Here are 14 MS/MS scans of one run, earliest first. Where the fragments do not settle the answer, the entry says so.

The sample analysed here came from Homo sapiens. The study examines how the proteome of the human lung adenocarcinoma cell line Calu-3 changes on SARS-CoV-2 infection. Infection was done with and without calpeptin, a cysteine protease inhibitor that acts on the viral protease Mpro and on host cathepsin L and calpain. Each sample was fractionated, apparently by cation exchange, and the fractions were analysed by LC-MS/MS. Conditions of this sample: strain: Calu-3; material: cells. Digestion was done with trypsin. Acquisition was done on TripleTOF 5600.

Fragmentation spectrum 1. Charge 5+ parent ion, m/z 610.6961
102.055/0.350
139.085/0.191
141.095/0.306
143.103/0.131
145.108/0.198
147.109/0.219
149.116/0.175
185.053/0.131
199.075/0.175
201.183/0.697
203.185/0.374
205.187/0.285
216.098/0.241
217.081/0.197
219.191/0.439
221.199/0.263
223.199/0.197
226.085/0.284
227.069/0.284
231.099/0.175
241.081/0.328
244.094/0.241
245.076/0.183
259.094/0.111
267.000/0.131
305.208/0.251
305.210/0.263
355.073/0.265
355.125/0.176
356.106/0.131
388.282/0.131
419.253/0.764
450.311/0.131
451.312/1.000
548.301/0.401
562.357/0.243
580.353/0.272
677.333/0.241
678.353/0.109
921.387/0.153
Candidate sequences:
1. [iTRAQ8plex]-NEEEDQK[iTRAQ8plex]EDEEDQNEEK[iTRAQ8plex] (90%)
Species: Homo sapiens | Residues whose order the peaks leave open: E4-E15
Peak assignments: 102.055: immonium E, 305.210: cleaved tag, 419.253: b1, 451.312: y1, 580.353: y2, 677.333: b3

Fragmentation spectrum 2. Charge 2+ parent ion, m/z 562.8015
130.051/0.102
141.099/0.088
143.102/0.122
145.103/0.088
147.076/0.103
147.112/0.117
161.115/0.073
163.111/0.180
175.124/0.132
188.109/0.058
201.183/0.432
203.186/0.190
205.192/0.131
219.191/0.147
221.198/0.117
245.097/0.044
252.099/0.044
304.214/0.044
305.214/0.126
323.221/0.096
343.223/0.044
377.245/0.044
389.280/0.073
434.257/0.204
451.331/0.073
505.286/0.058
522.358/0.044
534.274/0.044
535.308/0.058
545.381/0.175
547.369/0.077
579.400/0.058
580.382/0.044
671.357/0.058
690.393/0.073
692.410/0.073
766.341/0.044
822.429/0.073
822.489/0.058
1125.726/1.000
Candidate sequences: unknown

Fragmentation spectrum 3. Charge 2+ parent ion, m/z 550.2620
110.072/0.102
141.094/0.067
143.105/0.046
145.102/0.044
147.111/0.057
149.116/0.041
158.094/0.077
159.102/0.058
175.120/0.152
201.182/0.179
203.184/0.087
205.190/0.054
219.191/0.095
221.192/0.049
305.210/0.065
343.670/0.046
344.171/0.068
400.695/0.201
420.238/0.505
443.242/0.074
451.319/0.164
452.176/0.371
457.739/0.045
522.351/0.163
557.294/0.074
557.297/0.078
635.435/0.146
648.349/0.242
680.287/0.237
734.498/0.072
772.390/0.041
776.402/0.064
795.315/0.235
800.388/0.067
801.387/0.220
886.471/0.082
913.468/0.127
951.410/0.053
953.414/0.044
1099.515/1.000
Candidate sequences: unassigned

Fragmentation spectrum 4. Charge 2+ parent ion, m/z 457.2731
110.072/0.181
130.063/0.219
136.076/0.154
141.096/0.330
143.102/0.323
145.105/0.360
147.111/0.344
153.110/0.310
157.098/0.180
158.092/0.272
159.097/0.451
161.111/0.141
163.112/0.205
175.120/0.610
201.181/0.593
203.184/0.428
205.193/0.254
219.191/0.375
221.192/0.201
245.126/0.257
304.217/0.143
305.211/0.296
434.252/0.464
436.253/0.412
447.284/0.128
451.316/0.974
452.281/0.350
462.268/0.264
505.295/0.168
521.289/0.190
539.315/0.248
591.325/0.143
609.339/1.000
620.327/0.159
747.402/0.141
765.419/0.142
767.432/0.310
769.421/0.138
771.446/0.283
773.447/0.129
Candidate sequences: not identified

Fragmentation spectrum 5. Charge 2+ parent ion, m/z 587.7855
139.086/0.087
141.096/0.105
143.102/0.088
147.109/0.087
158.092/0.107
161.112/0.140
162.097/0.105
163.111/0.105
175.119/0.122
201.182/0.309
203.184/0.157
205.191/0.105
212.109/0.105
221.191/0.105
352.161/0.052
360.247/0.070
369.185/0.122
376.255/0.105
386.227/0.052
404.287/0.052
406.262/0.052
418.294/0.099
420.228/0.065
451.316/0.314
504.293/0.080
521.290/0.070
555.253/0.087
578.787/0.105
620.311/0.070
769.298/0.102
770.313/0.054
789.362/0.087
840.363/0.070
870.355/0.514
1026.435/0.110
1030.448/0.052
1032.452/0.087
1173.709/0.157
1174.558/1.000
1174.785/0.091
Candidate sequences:
1. [iTRAQ8plex]-TC[Methylthio]FSPNR (90%)
Species: Homo sapiens | Residues whose order the peaks leave open: F3-S4, P5-N6
Peak assignments: 158.092: y1-NH3, 175.119: y1, 369.185: y3-NH3, 406.262: b1, 555.253: b2, 578.787: prec-H2O++, 620.311: y5, 769.298: y6, 789.362: b4, 1174.558: prec

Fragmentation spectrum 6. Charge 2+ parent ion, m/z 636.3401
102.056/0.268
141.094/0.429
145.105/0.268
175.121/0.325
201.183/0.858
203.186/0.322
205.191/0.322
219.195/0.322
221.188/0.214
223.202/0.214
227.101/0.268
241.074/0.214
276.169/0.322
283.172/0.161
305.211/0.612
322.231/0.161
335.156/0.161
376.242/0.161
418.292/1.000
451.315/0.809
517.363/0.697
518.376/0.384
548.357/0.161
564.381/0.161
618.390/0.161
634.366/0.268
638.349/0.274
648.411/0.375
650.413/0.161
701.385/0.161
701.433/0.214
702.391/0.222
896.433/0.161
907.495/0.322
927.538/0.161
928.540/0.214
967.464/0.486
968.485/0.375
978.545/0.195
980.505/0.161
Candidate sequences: no reliable match

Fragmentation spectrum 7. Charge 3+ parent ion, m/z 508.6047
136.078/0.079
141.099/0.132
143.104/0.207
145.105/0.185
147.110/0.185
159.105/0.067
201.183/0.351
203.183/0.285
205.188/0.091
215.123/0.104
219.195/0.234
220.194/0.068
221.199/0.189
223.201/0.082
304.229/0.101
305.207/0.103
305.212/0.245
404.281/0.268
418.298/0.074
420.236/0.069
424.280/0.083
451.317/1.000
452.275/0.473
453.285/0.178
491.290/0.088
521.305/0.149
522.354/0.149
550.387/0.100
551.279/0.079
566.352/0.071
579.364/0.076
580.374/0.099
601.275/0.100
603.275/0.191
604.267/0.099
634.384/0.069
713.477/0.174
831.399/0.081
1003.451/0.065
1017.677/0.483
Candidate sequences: unknown

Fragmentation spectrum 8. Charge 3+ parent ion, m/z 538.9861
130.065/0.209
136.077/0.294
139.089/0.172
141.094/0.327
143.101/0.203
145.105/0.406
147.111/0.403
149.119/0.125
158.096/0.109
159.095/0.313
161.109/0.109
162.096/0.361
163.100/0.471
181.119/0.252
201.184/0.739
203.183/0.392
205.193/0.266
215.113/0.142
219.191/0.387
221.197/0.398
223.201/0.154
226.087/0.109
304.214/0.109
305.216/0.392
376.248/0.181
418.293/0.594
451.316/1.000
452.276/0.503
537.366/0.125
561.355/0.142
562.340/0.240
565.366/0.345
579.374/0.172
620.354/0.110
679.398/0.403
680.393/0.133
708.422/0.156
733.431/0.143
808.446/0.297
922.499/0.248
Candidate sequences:
1. [iTRAQ8plex]-FLDQNLQK[iTRAQ8plex] picked at isotope +1 (90%)
Residues whose order the peaks leave open: none
Peak assignments: 451.316: y1, 452.276: b1, 537.366: a2, 562.340: y2-NH3, 565.366: b2, 579.374: y2, 680.393: b3, 808.446: b4, 922.499: b5

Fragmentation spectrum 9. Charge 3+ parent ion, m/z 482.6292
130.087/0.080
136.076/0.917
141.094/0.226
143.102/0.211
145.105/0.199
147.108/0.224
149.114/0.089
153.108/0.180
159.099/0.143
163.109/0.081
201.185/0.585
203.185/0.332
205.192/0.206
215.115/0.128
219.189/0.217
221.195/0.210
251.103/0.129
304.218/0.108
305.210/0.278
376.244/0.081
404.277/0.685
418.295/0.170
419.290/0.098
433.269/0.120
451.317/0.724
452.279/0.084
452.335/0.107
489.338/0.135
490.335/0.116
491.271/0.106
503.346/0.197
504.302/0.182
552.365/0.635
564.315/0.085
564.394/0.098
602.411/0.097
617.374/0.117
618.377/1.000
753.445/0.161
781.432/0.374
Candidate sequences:
1. [iTRAQ8plex]-VVDYLTK[iTRAQ8plex] (90%)
Species: Homo sapiens | Residues whose order the peaks leave open: none
Peak assignments: 136.076: immonium Y, 305.210: cleaved tag, 404.277: b1, 451.317: y1, 503.346: b2, 552.365: y2, 618.377: b3, 753.445: a4, 781.432: b4

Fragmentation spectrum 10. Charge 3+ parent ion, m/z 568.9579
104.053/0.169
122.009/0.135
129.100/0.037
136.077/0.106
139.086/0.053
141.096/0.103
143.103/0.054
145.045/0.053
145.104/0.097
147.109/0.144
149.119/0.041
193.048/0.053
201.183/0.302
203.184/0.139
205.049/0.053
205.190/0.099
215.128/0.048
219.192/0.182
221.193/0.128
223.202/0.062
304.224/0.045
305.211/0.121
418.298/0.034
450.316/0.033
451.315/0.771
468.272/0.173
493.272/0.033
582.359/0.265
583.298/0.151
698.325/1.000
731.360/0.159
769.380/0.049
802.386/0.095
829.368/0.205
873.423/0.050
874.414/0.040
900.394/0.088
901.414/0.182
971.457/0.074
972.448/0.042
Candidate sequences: no confident match

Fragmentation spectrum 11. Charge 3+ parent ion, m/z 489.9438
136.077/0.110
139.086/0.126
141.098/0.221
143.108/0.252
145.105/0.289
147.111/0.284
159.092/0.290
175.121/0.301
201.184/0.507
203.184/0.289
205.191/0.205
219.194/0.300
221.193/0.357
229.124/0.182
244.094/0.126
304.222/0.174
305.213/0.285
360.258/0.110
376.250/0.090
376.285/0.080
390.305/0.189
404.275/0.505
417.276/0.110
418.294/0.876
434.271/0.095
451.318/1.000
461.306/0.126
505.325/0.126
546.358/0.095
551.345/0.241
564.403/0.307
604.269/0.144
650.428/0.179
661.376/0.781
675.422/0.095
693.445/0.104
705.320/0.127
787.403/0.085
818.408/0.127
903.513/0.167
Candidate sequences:
1. [iTRAQ8plex]-VFVLTENGER (75%)
Peak assignments: 175.121: y1, 305.213: cleaved tag, 376.285: a1, 404.275: b1, 551.345: b2, 604.269: y5, 650.428: b3, 705.320: y6, 818.408: y7

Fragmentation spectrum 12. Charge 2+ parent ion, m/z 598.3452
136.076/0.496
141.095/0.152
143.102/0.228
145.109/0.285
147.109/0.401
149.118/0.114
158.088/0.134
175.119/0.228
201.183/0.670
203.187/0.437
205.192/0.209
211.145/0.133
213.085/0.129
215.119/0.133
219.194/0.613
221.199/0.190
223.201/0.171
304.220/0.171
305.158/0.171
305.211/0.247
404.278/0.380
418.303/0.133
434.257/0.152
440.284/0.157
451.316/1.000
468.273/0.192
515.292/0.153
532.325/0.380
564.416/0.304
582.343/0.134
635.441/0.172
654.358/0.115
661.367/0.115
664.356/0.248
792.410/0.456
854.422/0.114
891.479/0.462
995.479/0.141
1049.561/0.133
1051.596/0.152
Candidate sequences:
1. [iTRAQ8plex]-VMEPLFR (70%)
Peak assignments: 175.119: y1, 305.158: y2-NH3, 305.211: cleaved tag, 404.278: b1, 515.292: y4-NH3, 532.325: y4, 661.367: y5, 664.356: b3, 792.410: y6

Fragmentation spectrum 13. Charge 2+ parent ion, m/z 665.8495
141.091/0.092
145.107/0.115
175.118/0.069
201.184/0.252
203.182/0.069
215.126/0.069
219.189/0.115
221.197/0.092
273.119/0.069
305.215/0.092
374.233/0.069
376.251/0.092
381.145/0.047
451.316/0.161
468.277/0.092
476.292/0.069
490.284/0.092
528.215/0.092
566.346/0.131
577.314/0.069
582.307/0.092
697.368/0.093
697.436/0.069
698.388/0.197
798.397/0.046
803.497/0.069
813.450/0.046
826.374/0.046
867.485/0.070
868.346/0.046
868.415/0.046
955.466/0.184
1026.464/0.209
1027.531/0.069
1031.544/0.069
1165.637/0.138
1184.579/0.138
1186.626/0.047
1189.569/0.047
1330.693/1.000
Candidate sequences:
1. [iTRAQ8plex]-ANSILFC[Methylthio]GR (98%)
Species: Homo sapiens | Residues whose order the peaks leave open: C7-G8
Peak assignments: 175.118: y1, 305.215: cleaved tag, 376.251: b1, 381.145: y3, 490.284: b2, 528.215: y4, 577.314: b3, 803.497: b5, 955.466: y8, 1330.693: prec

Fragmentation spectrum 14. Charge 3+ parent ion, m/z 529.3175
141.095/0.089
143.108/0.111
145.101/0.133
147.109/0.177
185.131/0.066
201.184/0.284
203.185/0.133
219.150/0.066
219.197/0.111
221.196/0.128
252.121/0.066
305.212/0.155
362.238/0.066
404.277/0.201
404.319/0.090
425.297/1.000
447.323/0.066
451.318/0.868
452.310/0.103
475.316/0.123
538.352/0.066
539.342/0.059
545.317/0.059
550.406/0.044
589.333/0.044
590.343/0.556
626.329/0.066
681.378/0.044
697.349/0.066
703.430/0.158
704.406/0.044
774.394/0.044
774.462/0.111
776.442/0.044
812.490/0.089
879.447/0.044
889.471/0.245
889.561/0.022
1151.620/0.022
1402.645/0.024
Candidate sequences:
1. [iTRAQ8plex]-VADLADFVK[iTRAQ8plex] (90%)
Species: Homo sapiens | Residues whose order the peaks leave open: D6-V8
Peak assignments: 305.212: cleaved tag, 404.277: b1, 447.323: a2, 451.318: y1, 475.316: b2, 590.343: b3, 703.430: b4, 774.462: b5, 812.490: y4